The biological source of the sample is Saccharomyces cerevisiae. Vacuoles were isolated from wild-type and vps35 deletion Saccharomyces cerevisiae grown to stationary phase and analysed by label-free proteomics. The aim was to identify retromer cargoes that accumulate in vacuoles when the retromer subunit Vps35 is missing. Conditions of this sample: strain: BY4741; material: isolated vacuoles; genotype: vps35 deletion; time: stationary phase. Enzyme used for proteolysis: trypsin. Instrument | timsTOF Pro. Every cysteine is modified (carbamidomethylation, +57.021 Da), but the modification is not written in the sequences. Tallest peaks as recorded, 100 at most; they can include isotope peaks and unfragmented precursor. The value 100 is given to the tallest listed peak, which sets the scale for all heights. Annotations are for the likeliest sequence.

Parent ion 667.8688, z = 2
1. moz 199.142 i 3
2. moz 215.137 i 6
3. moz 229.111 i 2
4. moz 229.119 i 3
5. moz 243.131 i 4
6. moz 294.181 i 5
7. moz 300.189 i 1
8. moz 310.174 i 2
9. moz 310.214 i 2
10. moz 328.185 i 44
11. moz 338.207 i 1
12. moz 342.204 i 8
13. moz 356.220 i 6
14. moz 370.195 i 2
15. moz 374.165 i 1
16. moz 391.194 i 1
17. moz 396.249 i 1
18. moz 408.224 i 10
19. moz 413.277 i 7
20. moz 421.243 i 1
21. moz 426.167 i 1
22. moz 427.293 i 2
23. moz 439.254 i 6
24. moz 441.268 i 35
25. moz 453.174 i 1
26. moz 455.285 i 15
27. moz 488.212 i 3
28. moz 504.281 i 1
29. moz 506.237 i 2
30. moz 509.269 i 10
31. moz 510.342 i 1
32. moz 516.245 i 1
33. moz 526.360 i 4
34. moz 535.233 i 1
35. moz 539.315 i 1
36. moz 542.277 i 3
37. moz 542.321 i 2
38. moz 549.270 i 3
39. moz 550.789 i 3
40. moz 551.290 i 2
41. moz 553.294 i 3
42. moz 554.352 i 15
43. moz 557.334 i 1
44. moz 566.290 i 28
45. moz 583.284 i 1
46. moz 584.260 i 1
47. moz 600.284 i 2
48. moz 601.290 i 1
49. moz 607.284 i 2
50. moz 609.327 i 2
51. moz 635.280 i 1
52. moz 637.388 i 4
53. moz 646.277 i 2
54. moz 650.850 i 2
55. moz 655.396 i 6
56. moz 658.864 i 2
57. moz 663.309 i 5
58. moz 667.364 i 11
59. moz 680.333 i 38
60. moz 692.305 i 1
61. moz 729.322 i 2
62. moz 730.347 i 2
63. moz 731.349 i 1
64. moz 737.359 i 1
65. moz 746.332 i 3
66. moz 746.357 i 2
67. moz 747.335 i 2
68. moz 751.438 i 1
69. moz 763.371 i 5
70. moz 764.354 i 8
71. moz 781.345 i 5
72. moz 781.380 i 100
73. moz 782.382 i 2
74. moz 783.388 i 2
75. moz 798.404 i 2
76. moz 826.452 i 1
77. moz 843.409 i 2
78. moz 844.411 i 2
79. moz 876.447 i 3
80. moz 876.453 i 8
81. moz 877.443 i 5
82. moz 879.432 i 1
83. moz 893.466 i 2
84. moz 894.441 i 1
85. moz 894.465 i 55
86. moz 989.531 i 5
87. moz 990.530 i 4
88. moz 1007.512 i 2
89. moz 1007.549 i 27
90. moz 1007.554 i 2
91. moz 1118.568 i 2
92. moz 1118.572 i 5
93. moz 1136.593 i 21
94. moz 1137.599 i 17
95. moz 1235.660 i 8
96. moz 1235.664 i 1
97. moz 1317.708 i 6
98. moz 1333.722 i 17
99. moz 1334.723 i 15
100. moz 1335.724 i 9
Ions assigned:
781.380 y7
894.465 y8
328.185 b3
680.333 y6
441.268 b4
566.290 y5
1136.593 y10
1137.599 y10 isotope
1334.723 prec
455.285 VELL internal
554.352 b5
509.269 y4
408.224 y3
1335.724 prec isotope
342.204 VEL internal
876.453 y8-H2O
764.354 y7-NH3
413.277 a4
655.396 b6
215.137 LT internal
663.309 y6-NH3
294.181 y2
763.371 y7-H2O
877.443 y8-NH3
989.531 y9-H2O
1118.572 y10-H2O
243.131 EL internal
990.530 y9-H2O isotope
526.360 a5
637.388 b6-H2O
199.142 b2
229.119 VE internal
549.270 y5-NH3
782.382 y7 isotope
1007.554 y9
658.864 prec-H2O²⁺
609.327 y11-H2O²⁺
310.174 b3-H2O
783.388 y7 2nd isotope
1235.664 y11
374.165 TNGT internal
826.452 b8
300.189 a3
504.281 y9²⁺
751.438 b7-H2O
391.194 y7²⁺
Peptide call: VVELLTNGTNFK
Chance of being right: 99%
Mods: none
Chemical formula: C60H99N15O19
Intensity explained: 76%
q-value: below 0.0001
Protein: Glycerol-3-phosphate O-acyltransferase 2 (GPT2, P36148)
Protein positions: 220-231
Organism: Saccharomyces cerevisiae
Precursor neutral mass: 1333.723 Da
Residues the ladder does not order: F11-K12